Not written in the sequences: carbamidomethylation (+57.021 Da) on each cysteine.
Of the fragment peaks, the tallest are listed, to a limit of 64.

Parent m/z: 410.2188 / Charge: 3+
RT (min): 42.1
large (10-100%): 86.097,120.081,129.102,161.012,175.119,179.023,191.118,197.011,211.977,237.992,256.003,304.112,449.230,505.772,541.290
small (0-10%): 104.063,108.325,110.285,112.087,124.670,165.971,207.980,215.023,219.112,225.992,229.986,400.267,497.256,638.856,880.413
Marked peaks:
* 175.119 = y1 +R
* 400.267 = y3 +KP
* 449.230 = y7^2
* 505.772 = y8^2 +L
* 541.290 = y9^2 +A
* 219.112 = b2 +FA
* 497.256 = y8-17^2
* 191.118 = a2
* 86.097 = Imm-L/I
* 112.087 = Imm-R-17
* 120.081 = Imm-F
Best candidate: FALEN(-nh3)RDKPR
Conf.: more likely than not

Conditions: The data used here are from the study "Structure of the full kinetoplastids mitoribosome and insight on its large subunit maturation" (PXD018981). Species in the dataset: Leishmania tarentolae and Trypanosoma cruzi cruzi. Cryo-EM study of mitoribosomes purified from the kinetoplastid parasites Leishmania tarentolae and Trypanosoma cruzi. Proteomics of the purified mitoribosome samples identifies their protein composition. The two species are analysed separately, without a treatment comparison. The proteins underwent trypsin digestion. The measurements were made on Q Exactive.